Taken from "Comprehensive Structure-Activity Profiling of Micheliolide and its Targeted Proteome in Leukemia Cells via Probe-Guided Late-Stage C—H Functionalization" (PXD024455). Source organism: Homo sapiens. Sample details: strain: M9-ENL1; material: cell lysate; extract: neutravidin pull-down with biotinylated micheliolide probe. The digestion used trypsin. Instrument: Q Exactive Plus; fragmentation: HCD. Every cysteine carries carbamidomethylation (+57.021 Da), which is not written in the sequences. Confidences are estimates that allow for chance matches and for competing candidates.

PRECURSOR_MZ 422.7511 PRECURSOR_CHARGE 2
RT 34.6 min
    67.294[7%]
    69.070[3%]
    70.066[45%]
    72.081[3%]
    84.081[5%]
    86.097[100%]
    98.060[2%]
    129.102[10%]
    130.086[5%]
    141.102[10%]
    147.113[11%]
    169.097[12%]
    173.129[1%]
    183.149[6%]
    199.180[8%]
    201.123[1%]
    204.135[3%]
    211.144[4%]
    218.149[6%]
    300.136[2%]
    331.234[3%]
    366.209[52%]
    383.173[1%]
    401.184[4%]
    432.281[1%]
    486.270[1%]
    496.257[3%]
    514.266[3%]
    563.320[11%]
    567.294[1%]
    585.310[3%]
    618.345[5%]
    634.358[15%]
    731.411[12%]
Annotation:
70.066 imm. P
84.081 imm. K-NH3
86.097 imm. L/I
129.102 y1-H2O
130.086 y1-NH3
141.102 int. PA-CO
147.113 y1
169.097 int. PA
183.149 a2
201.123 y2-NH3
211.144 b2
218.149 y2
300.136 int. PAM
331.234 y3
366.209 y7++
401.184 int. PAMT
432.281 y4
486.270 a5
496.257 b5-H2O
514.266 b5
563.320 y5
634.358 y6
731.411 y7
Match: IPAMTIAK (confidence 99%)
PTMs: none | Bond coverage: 7 of 7 | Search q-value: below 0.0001 | Neutral mass: 843.488 Da | Residues the ladder does not order: none